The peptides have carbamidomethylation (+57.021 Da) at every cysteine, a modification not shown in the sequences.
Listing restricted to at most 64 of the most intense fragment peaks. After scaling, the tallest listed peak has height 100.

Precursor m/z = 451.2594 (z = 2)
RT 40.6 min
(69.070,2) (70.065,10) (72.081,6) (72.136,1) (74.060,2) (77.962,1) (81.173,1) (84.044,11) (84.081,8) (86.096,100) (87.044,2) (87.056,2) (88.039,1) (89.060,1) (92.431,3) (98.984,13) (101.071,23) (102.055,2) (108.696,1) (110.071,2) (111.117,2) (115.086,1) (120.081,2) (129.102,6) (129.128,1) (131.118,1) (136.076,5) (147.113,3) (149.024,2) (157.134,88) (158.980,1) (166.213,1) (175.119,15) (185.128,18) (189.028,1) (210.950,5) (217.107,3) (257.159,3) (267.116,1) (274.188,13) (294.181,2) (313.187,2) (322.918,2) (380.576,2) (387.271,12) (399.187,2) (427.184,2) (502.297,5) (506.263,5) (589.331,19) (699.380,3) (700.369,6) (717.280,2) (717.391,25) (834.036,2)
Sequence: AIQSDIVR, 0.99
Chemical formula: C38H68N12O13 | Calculated mass: 900.5029 Da | Precursor error: +1.5 ppm | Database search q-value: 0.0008 | Taxon: Helicobacter pylori
Ions assigned:
72.08,immonium V
84.04,immonium Q-NH3
86.10,immonium L/I
88.04,immonium D
101.07,immonium Q
157.13,a2
175.12,y1
185.13,b2
257.16,y2-NH3
274.19,y2
313.19,b3
387.27,y3
502.30,y4
589.33,y5
699.38,y6-H2O
700.37,y6-NH3
717.39,y6

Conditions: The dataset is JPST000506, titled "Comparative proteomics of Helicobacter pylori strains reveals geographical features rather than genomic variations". The sample: organism: Helicobacter pylori. Cleaved with trypsin.